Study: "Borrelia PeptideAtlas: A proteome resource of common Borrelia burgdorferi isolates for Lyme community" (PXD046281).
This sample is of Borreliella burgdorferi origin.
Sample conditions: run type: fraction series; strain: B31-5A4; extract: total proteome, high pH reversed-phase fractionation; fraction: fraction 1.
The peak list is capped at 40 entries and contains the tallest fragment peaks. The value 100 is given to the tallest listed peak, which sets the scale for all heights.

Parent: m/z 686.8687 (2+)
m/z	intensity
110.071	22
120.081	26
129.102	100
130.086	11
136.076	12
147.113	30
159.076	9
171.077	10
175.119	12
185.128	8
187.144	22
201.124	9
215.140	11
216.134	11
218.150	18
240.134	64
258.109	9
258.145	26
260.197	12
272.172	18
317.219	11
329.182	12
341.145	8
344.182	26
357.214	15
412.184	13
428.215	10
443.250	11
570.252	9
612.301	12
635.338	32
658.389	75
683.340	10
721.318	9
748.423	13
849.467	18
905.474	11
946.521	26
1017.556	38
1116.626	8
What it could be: no confident match